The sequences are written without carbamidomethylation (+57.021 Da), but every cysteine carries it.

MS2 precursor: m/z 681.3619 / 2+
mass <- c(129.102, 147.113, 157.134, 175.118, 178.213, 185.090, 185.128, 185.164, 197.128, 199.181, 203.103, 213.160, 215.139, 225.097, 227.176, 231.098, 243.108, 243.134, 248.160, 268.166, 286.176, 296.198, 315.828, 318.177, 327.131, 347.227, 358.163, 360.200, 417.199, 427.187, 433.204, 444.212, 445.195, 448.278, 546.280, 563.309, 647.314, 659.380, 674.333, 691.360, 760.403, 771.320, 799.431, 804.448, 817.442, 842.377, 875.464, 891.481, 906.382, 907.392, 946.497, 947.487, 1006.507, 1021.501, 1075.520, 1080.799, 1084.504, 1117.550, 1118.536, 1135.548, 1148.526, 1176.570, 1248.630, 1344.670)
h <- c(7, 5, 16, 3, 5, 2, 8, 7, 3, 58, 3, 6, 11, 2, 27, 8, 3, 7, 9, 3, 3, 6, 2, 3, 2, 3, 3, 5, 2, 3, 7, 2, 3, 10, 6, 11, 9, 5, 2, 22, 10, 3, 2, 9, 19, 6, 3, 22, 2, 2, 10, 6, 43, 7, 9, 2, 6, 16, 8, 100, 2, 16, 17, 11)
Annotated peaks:
ion	m/z
y10+	1135.548
a2+	199.181
y9+	1006.507
b2+	227.176
y8+	891.481
y6+	691.360
y11+	1248.630
y10-H2O+	1117.550
LE-CO internal	215.139
y5+	563.309
y4+	448.278
y7+	804.448
y2+	248.160
y10-NH3+	1118.536
y1-H2O+	129.102
LE internal	243.134
y5-NH3+	546.280
y1+	147.113
y3+	347.227
LEDS internal	445.195
LED internal	358.163
b7+	799.431
DSIQ internal	444.212
y6-NH3+	674.333
DTVT internal	417.199
Rank 1: ILEDSIQDTVTK
Match probability: 0.99
Mods: none | Mass error: +0.5 ppm | Share of listed intensity explained: 64% | Bond coverage: 11 of 11 | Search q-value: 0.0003

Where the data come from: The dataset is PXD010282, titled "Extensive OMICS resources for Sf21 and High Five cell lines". Organisms in this study: Spodoptera frugiperda and Trichoplusia ni. Experimental condition: strain: High Five; material: cells; extract: tryptic peptides, high pH reversed-phase prefractionated; method: MaxQuant Andromeda peak list, HCD FTMS. The proteins underwent trypsin digestion. Multiply charged fragments may be listed at their singly charged m/z, since the data were charge-deconvoluted.